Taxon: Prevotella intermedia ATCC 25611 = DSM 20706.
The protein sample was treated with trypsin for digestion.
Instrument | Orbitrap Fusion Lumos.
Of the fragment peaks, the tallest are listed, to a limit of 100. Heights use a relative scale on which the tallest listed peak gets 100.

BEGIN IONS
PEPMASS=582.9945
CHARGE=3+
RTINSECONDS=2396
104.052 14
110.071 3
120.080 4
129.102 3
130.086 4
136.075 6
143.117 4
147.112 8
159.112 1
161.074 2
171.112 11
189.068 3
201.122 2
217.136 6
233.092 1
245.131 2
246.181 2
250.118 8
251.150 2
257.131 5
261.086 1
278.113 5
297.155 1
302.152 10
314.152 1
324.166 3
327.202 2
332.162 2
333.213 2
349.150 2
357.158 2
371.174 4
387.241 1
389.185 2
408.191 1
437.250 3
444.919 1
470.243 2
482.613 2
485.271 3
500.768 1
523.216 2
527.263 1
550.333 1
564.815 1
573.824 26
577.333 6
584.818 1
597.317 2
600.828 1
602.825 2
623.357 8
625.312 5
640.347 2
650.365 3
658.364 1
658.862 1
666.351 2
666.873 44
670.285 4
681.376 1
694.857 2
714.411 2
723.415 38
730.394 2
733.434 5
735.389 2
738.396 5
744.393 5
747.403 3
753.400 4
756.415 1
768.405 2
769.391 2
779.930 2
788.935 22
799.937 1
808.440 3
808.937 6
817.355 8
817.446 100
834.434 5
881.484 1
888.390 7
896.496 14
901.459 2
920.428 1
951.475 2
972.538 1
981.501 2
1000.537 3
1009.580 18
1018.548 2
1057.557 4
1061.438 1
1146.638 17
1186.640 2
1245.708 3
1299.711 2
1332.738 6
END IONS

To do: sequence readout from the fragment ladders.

Precursor at m/z 582.9945 and 3+, hence neutral mass 1745.962 Da.

Start at 19.018 (water plus a proton) and follow the y series from the C-terminus:
y1 147.112: +128.094 = K
y2 246.181: +99.069 = V
y3 333.213: +87.032 = S
y5 577.333: +244.120 = a gap that fits F + P, or L/I + M (order open)
y6 733.434: +156.101 = R
y7 896.496: +163.062 = Y
y8 1009.580: +113.084 = L/I
y9 1146.638: +137.058 = H
y10 1245.708: +99.070 = V
y11 1332.738: +87.030 = S
Delta mass, final y ion to intact peptide (MH+): 414.23 = an open gap

b ions in order from the N-terminus, measured from a proton (1.007):
b2 171.112: +170.105 = a gap that fits A + V, or G + L/I (order open)
b3 302.152: +131.040 = M
b(n) 738.396: +436.244 = an open gap

b 302.152 plus y 1332.738 differs from the neutral mass plus two protons by 113.09 = L/I

Putting the steps together: <170.105>MLSVHLYR<244.120>SVK. This is not a full sequence. Mass does not tell L from I, so L stands for either.

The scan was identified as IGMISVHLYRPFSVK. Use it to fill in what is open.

IG weighs 170.106, for the gap of 170.105.
PF weighs 244.121, for the gap of 244.120.
The whole peptide comes to 1745.965 Da, against 1745.962 measured.

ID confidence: 99%
Annotated peaks: 104.052 (imm M) | 110.071 (imm H) | 120.080 (imm F) | 129.102 (y1-H2O) | 130.086 (y1-NH3) | 136.075 (imm Y) | 143.117 (a2) | 147.112 (y1) | 161.074 (internal-GM-CO) | 171.112 (b2) | 189.068 (internal-GM) | 201.122 (internal-IS) | 217.136 (internal-MI-CO) | 245.131 (internal-MI) | 246.181 (y2) | 251.150 (internal-HL) | 302.152 (b3) | 314.152 (internal-MIS-H2O) | 324.166 (internal-SVH) | 332.162 (internal-MIS) | 333.213 (y3) | 389.185 (internal-GMIS) | 437.250 (internal-ISVH) | 482.613 (y12+++) | 564.815 (y9-H2O++) | 573.824 (y9++) | 577.333 (y5) | 623.357 (y10++) | 658.364 (y11-NH3++) | 658.862 (y11-NH3++ M+1) | 666.873 (y11++) | 714.411 (y12-H2O++) | 723.415 (y12++) | 733.434 (y6) | 738.396 (b7) | 779.930 (y13-H2O++) | 788.935 (y13++) | 808.440 (y14-H2O++) | 808.937 (y14-NH3++) | 817.446 (y14++) | 896.496 (y7) | 1009.580 (y8) | 1146.638 (y9) | 1245.708 (y10) | 1332.738 (y11)